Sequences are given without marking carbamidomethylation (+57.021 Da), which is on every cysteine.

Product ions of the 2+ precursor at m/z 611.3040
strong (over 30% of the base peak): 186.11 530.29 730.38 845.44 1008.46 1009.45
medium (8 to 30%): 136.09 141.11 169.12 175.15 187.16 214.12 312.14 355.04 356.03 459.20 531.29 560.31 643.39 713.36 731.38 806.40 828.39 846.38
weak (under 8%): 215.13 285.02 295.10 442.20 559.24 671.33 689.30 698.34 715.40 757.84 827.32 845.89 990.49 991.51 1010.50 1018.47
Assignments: 175.15 y1, 312.14 y2, 459.20 y3, 530.29 y4, 643.39 y5, 730.38 y6, 845.44 y7, 1008.46 y8, 214.12 b2, 295.10 y2-NH3, 442.20 y3-NH3, 713.36 y6-NH3, 827.32 y7-H2O, 828.39 y7-NH3, 990.49 y8-H2O, 991.51 y8-NH3, 186.11 a2, 136.09 imm Y, 531.29 y4 iso1, 731.38 y6 iso1, 1009.45 y8 iso1
Candidates: {"NVYDSLAFHR": "99%"}
PTMs: none
Matched intensity: 76%
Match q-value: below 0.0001
Taxon: Trichodesmium erythraeum
Order taken from the database: N1-V2

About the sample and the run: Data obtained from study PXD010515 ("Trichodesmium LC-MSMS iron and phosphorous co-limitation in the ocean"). The origin of the sample is Trichodesmium erythraeum IMS101. Sample details: strain: IMS101. Protease: trypsin. The spectra were recorded on Orbitrap Fusion. Fragment m/z values are accurate only to about 0.5.